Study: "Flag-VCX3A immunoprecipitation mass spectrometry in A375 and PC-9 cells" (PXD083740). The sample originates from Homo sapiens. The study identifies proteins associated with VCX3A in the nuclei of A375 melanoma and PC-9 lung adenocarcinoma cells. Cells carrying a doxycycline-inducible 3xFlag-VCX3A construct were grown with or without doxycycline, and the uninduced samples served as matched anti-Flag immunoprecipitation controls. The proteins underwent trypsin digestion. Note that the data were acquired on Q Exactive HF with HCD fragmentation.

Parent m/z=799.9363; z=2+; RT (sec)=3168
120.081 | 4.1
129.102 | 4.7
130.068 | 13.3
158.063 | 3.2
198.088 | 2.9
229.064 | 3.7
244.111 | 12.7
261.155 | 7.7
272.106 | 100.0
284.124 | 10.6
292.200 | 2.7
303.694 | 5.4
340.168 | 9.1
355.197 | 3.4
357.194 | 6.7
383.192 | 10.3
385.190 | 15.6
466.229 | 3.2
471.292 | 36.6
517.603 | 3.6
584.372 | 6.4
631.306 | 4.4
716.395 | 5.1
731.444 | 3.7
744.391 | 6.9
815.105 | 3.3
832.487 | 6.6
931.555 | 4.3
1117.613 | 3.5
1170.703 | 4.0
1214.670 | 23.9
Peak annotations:
| m/z | ion |
|---|---|
| 261.155 | y(2) |
| 471.292 | y(4) |
| 584.372 | y(5) |
| 731.444 | y(6) |
| 832.487 | y(7) |
| 931.555 | y(8) |
| 1117.613 | y(10) |
| 1214.670 | y(11) |
| 158.063 | b(1) |
| 272.106 | b(2) |
| 385.190 | b(3) |
| 129.102 | y(1)-H2O |
| 130.068 | a(1) |
| 244.111 | a(2) |
| 357.194 | a(3) |
| 284.124 | internal PGE |
| 383.192 | internal PGEV |
| 631.306 | internal PGEVTF |
| 120.081 | imm. F |
Likeliest peptide: (+26)-MNLPGEVTFLPLNK 85%
Modifications: an acetaldehyde adduct on the N-terminus
Calculated monoisotopic mass: 1597.8538 Da
Intensity explained: 84%
Protein match: Structural maintenance of chromosomes protein 3 (SMC3, Q9UQE7)
Protein positions: 579-592
Species: Homo sapiens
Observed mass: 1597.858 Da